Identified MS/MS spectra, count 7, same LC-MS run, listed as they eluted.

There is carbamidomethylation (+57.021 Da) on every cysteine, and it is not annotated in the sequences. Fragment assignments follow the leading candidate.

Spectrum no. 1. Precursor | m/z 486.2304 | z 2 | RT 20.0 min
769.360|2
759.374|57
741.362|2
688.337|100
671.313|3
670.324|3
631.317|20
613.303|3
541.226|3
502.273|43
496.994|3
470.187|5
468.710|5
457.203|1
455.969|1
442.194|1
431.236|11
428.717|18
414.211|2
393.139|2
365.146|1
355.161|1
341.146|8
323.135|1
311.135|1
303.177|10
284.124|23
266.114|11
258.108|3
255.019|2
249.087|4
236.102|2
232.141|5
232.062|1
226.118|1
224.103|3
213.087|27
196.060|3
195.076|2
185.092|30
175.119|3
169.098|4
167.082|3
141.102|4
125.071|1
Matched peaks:
175.119	y1 +R
232.141	y2 +G
303.177	y3 +A
431.236	y4 +Q
502.273	y5 +A
631.317	y6 +E
688.337	y7 +G
759.374	y8 +A
428.717	y9++ +P
213.087	b2 +DP
284.124	b3 +A
341.146	b4 +G
470.187	b5 +E
541.226	b6 +A
414.211	y4-NH3
613.303	y6-H2O
670.324	y7-H2O
671.313	y7-NH3
741.362	y8-H2O
195.076	b2-H2O
266.114	b3-H2O
323.135	b4-H2O
185.092	a2
442.194	a5
141.102	int PA-CO
169.098	int PA
226.118	int PAG
258.108	int AGE
355.161	int PAGE
Candidate: DPAGEAQAGR (almost certain)
Intensity explained: 92%; Organism: Homo sapiens

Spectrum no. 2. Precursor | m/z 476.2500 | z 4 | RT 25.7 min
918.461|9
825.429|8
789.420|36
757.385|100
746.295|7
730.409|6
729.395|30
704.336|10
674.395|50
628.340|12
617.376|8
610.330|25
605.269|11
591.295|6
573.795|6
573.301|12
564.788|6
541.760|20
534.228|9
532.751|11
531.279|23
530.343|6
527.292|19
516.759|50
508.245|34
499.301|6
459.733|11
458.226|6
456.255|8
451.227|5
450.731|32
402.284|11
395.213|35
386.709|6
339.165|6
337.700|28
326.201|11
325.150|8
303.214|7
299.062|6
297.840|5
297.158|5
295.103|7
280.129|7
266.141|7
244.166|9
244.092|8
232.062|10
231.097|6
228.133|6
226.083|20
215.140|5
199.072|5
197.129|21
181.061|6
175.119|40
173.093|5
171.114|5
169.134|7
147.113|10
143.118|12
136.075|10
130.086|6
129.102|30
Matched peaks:
175.119	y1 +R
303.214	y2 +K
402.284	y3 +V
530.343	y4 +Q
617.376	y5 +S
674.395	y6 +G
337.700	y6++
789.420	y7 +D
395.213	y7++
918.461	y8 +E
459.733	y8++
516.759	y9++ +N
573.301	y10++ +L
171.114	b2 +VA
456.255	b4 +RE
527.292	b5 +A
628.340	b6 +T
757.385	b7 +E
450.731	y8-H2O++
451.227	y8-NH3++
508.245	y9-NH3++
564.788	y10-NH3++
610.330	b6-H2O
143.118	a2
499.301	a5
173.093	int AT
226.083	int NE-H2O
228.133	int LN
231.097	int TE
244.092	int NE
458.226	int TELN
Candidate: VAREATELNEDGSQVKR (almost certain)
Intensity explained: 65%; Organism: Homo sapiens

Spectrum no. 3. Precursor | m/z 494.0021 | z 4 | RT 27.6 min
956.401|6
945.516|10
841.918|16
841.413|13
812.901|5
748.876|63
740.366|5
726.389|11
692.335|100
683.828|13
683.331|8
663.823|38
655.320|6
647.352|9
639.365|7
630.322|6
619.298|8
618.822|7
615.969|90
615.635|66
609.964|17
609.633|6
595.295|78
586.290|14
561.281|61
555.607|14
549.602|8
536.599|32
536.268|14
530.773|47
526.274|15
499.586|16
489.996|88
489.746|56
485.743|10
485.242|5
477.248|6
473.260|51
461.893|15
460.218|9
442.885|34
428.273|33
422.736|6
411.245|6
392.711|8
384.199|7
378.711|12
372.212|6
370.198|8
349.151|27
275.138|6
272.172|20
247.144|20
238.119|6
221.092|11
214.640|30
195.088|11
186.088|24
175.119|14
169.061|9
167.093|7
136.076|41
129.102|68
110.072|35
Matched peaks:
175.119	y1 +R
272.172	y2 +P
428.273	y3 +R
214.640	y3++
372.212	y6++ +SLD
422.736	y7++ +T
945.516	y8 +T
473.260	y8++
530.773	y9++ +D
595.295	y10++ +E
663.823	y11++ +H
442.885	y11+++
692.335	y12++ +G
461.893	y12+++
748.876	y13++ +L
499.586	y13+++
812.901	y14++ +Q
841.413	y15++ +G
561.281	y15+++
615.635	y16+++ +Y
477.248	b4
647.352	b6 +LG
392.711	b7++ +H
411.245	y3-NH3
526.274	y4-NH3
639.365	y5-NH3
726.389	y6-NH3
586.290	y10-H2O++
683.331	y12-H2O++
683.828	y12-NH3++
740.366	y13-NH3++
275.138	b2-NH3
460.218	b4-NH3
630.322	b6-NH3
384.199	b7-NH3++
489.746	precursor-NH3++++
167.093	int GH-CO
186.088	int GQ
195.088	int GH
221.092	int YG
349.151	int YGQ
110.072	imm. H
136.076	imm. Y
489.996	precursor-NH3++++ M+1
615.969	y16+++ M+1
841.918	y15++ M+1
Candidate: KYGQLGHEDTTSLDRPR (almost certain)
Intensity explained: 83%; Organism: Homo sapiens

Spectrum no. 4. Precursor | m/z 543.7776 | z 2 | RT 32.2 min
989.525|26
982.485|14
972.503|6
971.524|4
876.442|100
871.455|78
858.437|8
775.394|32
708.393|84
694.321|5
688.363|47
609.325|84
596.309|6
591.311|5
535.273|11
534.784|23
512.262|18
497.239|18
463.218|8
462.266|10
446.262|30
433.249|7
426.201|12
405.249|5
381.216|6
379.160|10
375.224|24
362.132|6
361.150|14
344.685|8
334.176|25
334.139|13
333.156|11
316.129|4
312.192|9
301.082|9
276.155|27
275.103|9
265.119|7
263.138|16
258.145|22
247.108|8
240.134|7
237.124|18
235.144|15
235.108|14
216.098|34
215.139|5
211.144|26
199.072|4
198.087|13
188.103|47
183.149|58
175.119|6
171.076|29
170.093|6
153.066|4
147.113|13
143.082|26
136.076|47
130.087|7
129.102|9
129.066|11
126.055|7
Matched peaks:
147.113	y1 +K
276.155	y2 +E
375.224	y3 +V
446.262	y4 +A
609.325	y5 +Y
708.393	y6 +V
871.455	y7 +Y
972.503	y8 +T
216.098	b2 +NT
379.160	b3 +Y
129.102	y1-H2O
130.087	y1-NH3
258.145	y2-H2O
591.311	y5-H2O
198.087	b2-H2O
199.072	b2-NH3
361.150	b3-H2O
362.132	b3-NH3
694.321	b6-H2O
188.103	a2
235.108	int YA
235.144	int YV-CO
237.124	int TY-CO
247.108	int TY-H2O
263.138	int YV
265.119	int TY
334.176	int VYA
426.201	int YVY
463.218	int YAVE
497.239	int YVYA
136.076	imm. Y
Candidate: NTYVYAVEK (almost certain)
Intensity explained: 56%; Organism: Homo sapiens

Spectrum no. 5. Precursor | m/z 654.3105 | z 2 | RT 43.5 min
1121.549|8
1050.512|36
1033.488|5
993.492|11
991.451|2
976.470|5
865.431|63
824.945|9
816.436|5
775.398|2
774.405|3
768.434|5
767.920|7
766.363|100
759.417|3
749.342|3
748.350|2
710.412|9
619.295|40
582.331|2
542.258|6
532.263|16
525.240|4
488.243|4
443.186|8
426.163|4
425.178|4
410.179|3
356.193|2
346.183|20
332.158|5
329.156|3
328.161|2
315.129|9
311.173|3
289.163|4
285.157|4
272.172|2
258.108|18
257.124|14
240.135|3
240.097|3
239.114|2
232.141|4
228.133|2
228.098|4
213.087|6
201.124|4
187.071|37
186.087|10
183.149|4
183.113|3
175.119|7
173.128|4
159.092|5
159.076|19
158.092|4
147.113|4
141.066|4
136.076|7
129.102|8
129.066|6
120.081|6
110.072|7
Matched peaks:
175.119	y1 +R
232.141	y2 +G
289.163	y3 +G
346.183	y4 +G
532.263	y5 +W
619.295	y6 +S
766.363	y7 +F
865.431	y8 +V
993.492	y9 +Q
1050.512	y10 +G
1121.549	y11 +A
187.071	b2 +DA
258.108	b3 +A
315.129	b4 +G
443.186	b5 +Q
542.258	b6 +V
158.092	y1-NH3
329.156	y4-NH3
748.350	y7-H2O
749.342	y7-NH3
976.470	y9-NH3
488.243	y9-H2O++
1033.488	y10-NH3
240.097	b3-H2O
425.178	b5-H2O
426.163	b5-NH3
159.076	a2
129.066	int AG
186.087	int GQ
228.133	int QV
257.124	int AGQ
285.157	int GQV
328.161	int AAGQ
356.193	int AGQV
120.081	imm. F
159.092	imm. W
Candidate: DAAGQVFSWGGGR (almost certain)
Intensity explained: 80%; Organism: Homo sapiens

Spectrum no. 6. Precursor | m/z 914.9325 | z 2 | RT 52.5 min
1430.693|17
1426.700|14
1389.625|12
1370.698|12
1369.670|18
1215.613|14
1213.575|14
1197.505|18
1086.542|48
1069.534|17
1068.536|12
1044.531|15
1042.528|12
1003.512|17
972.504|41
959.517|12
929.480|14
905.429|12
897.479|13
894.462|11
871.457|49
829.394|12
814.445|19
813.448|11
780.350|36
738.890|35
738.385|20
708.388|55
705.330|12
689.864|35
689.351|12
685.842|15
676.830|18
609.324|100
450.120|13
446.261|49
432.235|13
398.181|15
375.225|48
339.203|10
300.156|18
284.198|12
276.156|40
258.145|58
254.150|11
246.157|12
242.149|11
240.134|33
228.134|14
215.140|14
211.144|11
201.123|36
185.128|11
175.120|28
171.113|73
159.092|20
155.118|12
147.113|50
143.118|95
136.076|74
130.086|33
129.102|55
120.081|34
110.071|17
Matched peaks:
147.113	y1 +K
276.156	y2 +E
375.225	y3 +V
446.261	y4 +A
609.324	y5 +Y
708.388	y6 +V
871.457	y7 +Y
972.504	y8 +T
1086.542	y9 +N
1369.670	y11 +PW
1426.700	y12 +G
129.102	y1-H2O
130.086	y1-NH3
258.145	y2-H2O
1068.536	y9-H2O
676.830	y11-NH3++
215.140	a2
143.118	int AV-CO
171.113	int AV
300.156	int AVE
398.181	int PWN
136.076	imm. Y
159.092	imm. W
Candidate: (+42.01)-VTCGPWNTYVYAVEK (almost certain)
Intensity explained: 59%; Organism: Homo sapiens

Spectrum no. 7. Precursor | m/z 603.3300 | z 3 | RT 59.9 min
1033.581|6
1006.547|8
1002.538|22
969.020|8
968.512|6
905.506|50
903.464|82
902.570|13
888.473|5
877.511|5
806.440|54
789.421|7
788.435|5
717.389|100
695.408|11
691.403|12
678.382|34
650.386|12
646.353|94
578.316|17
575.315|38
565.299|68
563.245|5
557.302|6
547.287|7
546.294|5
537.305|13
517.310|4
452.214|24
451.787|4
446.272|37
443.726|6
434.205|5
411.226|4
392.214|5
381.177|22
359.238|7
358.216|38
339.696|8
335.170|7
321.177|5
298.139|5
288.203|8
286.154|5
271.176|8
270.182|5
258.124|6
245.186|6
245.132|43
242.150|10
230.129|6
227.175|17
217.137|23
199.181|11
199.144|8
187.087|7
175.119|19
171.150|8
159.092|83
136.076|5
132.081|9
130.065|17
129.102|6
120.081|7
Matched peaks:
175.119	y1 +R
288.203	y2 +L
359.238	y3 +A
446.272	y4 +S
575.315	y5 +E
646.353	y6 +A
717.389	y7 +A
903.464	y8 +W
1002.538	y9 +V
381.177	b4
452.214	b5 +A
565.299	b6 +L
678.382	b7 +L
806.440	b8 +Q
905.506	b9 +V
271.176	y2-NH3
557.302	y5-H2O
443.726	y8-NH3++
434.205	b5-H2O
547.287	b6-H2O
788.435	b8-H2O
789.421	b8-NH3
537.305	a6
650.386	a7
877.511	a9
199.181	int LL-CO
227.175	int LL
230.129	int WA-CO
242.150	int LQ
258.124	int WA
286.154	int VW
298.139	int PEA
411.226	int PEAL
159.092	imm. W
Candidate: PGPEALLQVWAAESALR (almost certain)
Intensity explained: 74%; Organism: Homo sapiens

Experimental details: Species sampled: Homo sapiens. Tandem mass spectra were obtained by HCD.